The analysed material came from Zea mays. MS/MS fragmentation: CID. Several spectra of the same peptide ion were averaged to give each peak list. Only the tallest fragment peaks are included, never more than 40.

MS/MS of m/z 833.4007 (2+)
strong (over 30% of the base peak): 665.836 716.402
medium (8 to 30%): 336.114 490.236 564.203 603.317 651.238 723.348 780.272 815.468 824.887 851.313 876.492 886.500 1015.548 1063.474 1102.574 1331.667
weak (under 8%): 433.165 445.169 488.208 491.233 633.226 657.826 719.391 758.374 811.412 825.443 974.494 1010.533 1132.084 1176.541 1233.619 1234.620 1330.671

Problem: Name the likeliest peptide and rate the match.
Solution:
- GYDPMSEAVLLWER	0.99

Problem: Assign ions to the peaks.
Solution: 336.114 = b3; 433.165 = b4; 445.169 = int. PMSE; 490.236 = y3; 491.233 = y3 iso1; 564.203 = b5; 603.317 = y4; 633.226 = b6-18; 651.238 = b6; 665.836 = y11^2; 716.402 = y5; 723.348 = y12^2; 780.272 = b7; 815.468 = y6; 824.887 = p-17^2; 851.313 = b8; 886.500 = y7; 1015.548 = y8; 1063.474 = b10; 1102.574 = y9; 1176.541 = b11; 1233.619 = y10; 1234.620 = y10 iso1; 1330.671 = y11